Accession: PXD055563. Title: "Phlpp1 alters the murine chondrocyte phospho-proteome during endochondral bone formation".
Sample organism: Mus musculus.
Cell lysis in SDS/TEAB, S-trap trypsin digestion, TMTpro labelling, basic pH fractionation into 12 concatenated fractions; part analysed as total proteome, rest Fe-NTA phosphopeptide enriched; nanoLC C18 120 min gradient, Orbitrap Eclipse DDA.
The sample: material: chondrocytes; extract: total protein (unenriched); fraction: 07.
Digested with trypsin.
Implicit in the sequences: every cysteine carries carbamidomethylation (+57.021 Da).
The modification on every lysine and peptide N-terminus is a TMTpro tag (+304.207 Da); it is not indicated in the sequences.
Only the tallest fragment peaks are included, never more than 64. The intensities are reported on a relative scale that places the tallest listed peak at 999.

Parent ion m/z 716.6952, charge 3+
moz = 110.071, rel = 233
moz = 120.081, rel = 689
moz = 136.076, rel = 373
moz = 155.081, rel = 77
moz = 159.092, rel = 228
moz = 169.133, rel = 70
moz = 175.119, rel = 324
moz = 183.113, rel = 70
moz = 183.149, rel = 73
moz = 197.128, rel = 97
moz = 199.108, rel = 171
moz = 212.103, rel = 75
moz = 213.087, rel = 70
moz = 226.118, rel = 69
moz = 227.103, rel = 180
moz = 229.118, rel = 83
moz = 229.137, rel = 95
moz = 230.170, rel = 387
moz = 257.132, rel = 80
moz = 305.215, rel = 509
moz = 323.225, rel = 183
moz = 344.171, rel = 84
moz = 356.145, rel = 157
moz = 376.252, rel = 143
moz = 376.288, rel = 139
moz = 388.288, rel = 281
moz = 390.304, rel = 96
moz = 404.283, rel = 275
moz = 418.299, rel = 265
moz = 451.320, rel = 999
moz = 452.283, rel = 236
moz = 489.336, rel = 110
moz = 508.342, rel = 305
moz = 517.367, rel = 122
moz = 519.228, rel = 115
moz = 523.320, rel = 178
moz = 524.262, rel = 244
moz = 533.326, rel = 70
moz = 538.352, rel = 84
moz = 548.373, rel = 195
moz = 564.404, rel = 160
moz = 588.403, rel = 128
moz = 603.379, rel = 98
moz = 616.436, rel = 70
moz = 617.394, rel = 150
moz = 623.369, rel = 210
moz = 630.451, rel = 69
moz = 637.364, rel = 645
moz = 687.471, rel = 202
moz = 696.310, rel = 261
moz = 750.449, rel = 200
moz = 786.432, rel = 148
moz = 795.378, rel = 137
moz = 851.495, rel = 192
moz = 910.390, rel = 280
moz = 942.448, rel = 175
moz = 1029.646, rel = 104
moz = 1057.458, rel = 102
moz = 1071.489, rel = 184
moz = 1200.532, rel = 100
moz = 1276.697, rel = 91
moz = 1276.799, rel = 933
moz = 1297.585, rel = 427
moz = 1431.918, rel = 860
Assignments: [(120.081, "imm(F)"), (136.076, "imm(Y)"), (159.092, "imm(W)"), (175.119, "y1"), (305.215, "cleaved tag"), (344.171, "y2-NH3"), (356.145, "internal-PEE"), (452.283, "b1"), (523.320, "b2"), (524.262, "y3"), (637.364, "b3"), (696.310, "y5"), (750.449, "b4"), (795.378, "y6"), (851.495, "b5"), (942.448, "y7"), (1071.489, "y8"), (1200.532, "y9"), (1297.585, "y10")]
What it could be:
  FANLTPEEFVGDYWR 99%
Molecular formula: C95[13C]7H143N21[15N]2O28 | Calculated monoisotopic mass: 2147.0648 Da | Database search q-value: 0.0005 | Precursor neutral mass: 2147.064 Da | Residues whose order the peaks leave open: G11-D12, Y13-W14